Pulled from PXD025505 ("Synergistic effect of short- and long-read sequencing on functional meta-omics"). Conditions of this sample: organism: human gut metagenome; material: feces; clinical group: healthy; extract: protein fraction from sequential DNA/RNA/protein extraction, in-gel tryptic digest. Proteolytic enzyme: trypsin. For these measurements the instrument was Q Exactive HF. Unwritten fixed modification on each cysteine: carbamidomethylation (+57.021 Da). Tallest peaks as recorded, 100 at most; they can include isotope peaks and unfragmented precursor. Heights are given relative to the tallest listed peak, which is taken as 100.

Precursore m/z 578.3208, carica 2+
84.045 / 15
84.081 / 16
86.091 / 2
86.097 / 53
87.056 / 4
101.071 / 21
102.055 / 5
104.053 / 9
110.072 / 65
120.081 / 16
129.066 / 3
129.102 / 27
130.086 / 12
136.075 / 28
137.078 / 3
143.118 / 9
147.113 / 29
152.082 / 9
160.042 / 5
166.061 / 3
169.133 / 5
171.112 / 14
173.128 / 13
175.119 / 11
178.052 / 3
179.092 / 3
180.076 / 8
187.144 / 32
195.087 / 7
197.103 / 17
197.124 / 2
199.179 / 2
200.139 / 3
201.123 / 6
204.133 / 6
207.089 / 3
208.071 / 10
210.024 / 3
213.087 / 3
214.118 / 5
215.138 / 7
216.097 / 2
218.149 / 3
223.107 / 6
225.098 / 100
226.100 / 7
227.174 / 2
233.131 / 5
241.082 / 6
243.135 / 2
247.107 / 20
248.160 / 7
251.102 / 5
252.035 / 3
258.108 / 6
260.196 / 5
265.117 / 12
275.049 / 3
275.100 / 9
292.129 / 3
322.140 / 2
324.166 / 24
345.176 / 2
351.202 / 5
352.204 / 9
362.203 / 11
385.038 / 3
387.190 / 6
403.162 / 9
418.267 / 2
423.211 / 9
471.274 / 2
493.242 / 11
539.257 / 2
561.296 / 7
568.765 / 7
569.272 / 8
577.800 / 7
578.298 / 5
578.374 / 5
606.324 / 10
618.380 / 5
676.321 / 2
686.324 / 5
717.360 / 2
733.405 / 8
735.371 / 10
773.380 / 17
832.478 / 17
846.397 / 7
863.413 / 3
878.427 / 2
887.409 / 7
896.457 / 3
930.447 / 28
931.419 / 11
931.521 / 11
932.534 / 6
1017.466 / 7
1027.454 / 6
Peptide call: SHVVDSLSAIK (prob. 0.99)
Modifications: none
Formula: C50H86N14O17
Calculated mass: 1154.6295 Da
Matched intensity: 39%
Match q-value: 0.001
Measured neutral mass: 1154.627 Da
Specificity: one end was not made by the enzyme
Order not fixed by the main ion series: S1-H2, S6-L7, S8-A9
Peak assignments: 147.11 [y1]; 260.20 [y2]; 418.27 [y4]; 618.38 [y6]; 733.41 [y7]; 832.48 [y8]; 225.10 [b2]; 324.17 [b3]; 896.46 [b9]; 129.10 [y1-H2O]; 130.09 [y1-NH3]; 207.09 [b2-H2O]; 878.43 [b9-H2O]; 197.10 [a2]; 84.08 [imm(K-NH3)]; 86.10 [imm(L/I)]; 110.07 [imm(H)]; 226.10 [b2 isotope]